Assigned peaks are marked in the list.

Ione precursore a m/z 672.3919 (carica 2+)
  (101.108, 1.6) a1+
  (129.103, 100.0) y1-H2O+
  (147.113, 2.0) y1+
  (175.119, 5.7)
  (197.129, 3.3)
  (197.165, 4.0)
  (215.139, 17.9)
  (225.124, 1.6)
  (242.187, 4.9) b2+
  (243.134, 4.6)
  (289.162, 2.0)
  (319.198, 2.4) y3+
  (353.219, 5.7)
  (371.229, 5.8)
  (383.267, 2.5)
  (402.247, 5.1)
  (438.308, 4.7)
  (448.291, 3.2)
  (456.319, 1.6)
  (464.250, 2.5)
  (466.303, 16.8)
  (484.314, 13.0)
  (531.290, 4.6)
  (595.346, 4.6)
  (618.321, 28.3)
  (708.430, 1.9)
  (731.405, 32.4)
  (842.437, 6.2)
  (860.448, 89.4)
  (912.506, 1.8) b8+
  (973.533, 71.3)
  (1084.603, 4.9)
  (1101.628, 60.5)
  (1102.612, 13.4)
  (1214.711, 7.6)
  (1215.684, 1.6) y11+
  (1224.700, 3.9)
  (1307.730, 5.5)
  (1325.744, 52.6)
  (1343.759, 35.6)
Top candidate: KIAEELDLITAK
Estimated confidence: more likely than not, 80%
Close rivals: KIEAELDLITAK [less likely, 10%]
These differ by one swap of neighbours.

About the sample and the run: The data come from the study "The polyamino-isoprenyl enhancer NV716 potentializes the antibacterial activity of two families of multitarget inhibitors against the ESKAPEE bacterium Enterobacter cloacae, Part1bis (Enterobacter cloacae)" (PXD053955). Material from Enterobacter cloacae was analysed. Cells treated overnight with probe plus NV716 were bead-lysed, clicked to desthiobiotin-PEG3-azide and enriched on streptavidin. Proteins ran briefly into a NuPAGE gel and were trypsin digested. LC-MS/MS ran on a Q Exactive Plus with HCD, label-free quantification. Recorded for this sample: strain: ATCC 23355; material: cell lysate; extract: streptavidin enrichment of click-labelled proteins. Protease: trypsin. Data acquired on Q Exactive Plus. Peaks come from MaxQuant's processed lists, in which most multiply charged fragments are given as 1+.